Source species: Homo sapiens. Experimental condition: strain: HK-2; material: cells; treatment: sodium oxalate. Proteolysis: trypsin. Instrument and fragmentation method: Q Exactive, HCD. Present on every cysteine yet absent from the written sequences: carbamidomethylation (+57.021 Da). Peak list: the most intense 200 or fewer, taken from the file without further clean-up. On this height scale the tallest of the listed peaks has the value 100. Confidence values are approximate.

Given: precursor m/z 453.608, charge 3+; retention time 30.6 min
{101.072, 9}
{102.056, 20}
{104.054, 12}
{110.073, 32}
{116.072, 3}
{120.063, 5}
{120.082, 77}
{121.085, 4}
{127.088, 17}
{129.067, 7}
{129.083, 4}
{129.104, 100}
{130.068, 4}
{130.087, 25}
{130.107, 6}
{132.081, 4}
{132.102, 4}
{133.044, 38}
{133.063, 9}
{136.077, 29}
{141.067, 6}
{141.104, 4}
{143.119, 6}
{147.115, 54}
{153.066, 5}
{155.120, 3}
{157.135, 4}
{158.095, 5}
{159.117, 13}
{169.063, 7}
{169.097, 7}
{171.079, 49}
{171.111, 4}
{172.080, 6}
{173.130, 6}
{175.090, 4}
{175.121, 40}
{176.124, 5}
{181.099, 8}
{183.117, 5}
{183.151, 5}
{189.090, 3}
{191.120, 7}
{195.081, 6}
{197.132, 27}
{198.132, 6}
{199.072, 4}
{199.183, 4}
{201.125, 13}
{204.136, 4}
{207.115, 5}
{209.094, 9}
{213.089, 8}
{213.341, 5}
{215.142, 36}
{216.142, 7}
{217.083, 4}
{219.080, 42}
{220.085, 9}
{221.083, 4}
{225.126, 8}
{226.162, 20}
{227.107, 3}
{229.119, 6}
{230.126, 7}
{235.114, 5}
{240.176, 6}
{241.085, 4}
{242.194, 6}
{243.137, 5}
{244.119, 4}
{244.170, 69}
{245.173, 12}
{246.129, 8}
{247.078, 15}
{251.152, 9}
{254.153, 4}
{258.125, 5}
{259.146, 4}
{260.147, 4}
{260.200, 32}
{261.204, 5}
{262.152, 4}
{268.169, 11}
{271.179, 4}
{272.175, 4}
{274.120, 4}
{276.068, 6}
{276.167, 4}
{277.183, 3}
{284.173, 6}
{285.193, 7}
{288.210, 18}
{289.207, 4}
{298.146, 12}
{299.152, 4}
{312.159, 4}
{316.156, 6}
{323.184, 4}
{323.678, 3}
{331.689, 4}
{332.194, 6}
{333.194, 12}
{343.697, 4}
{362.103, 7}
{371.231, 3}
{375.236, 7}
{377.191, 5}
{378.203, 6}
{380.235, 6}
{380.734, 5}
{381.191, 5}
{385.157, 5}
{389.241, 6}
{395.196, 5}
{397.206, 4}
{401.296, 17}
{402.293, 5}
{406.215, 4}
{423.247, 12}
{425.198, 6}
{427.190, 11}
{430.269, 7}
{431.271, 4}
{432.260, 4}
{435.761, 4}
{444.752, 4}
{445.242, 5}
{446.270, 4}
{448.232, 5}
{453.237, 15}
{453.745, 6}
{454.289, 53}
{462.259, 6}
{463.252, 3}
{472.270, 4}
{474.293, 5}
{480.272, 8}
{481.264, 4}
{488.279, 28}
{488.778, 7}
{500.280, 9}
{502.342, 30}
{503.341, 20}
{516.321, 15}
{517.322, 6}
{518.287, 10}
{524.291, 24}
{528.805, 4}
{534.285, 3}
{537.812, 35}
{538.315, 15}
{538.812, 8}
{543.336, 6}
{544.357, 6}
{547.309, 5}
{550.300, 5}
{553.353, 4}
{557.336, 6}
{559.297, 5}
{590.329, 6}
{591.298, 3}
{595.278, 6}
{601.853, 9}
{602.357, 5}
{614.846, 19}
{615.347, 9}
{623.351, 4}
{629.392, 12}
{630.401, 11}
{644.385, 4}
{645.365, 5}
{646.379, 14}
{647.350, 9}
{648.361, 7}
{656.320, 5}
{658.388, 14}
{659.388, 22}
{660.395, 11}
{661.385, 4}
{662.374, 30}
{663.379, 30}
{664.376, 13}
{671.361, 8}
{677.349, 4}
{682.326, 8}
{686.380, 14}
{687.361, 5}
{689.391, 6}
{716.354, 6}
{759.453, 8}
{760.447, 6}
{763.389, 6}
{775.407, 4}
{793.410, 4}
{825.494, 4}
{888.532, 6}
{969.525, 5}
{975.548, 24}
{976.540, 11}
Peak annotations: imm E (102.056); y1-H2O (129.104); y1-NH3 (130.087); y1-H2O iso1 (130.107); y1 (147.115); y2 (260.200); y2 iso1 (261.204); b2-NH3 (268.169); b2 (285.193); y3-H2O (371.231); y6 2+ (380.235); y6 2+ iso1 (380.734); y3 (389.241); y7-H2O 2+ (435.761); y7 2+ (444.752); y8 2+ (488.279); y8 2+ iso1 (488.778); y4-H2O (500.280); y4 (518.287); y9-H2O 2+ (528.805); y9 2+ (537.812); y9 2+ iso1 (538.315); y9 2+ iso2 (538.812); b9 2+ (550.300); y10-NH3 2+ (614.846); y10-NH3 2+ iso1 (615.347); y10 2+ (623.351); y5 (646.379); y6 (759.453); y8 (975.548)
Interpretation: LK[+43.0058]VSELKEELK
How sure: 0.70
Other candidates: [+43.0058]-LKVSELKEELK - 0.15
The site of the modification is ambiguous.
Species: Homo sapiens
Neutral mass: 1357.802 Da